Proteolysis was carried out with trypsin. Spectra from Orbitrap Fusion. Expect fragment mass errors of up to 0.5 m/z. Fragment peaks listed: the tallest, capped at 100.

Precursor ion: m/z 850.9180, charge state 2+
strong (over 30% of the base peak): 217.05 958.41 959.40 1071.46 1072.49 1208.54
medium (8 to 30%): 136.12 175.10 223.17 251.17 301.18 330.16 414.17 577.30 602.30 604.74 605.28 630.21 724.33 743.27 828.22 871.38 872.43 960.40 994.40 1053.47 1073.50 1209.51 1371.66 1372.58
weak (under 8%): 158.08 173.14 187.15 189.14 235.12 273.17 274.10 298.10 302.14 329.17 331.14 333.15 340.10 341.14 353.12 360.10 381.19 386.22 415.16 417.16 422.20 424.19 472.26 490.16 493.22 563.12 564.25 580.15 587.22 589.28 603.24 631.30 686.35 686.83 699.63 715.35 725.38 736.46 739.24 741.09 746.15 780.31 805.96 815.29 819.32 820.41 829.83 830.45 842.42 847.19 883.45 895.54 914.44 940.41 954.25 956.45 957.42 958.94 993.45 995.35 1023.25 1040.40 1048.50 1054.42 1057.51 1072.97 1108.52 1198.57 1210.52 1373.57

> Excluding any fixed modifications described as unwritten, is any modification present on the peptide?
The answer is no.

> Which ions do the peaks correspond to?
y(1) (175.10), y(4) (490.16), y(5) (577.30), y(6) (724.33), y(7) (871.38), y(8) (958.41), y(9) (1071.46), y(10) (1208.54), y(10)++ (605.28), y(11) (1371.66), y(11)++ (686.35), b(2) (217.05), b(3) (330.16), b(4) (493.22), b(5) (630.21), b(6) (743.27), b(7) (830.45), y(1)-NH3 (158.08), y(2)-NH3 (273.17), y(3)-NH3 (360.10), y(4)-H2O (472.26), y(8)-H2O (940.41), y(9)-H2O (1053.47), a(2) (189.14), a(5) (602.30), a(6) (715.35), Imm-Y (136.12), b(5) iso1 (631.30), y(7) iso1 (872.43), y(9) iso1 (1072.49), y(10) iso1 (1209.51), y(11) iso1 (1372.58)

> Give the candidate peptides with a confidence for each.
{"SEIYHLSFFSISDR": "99%"}

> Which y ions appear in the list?
y1, y4, y5, y6, y7, y8, y9, y10 and y11.

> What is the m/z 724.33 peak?
That peak, m/z 724.33, is y(6): the last 6 residues (FSISDR), charge 1+.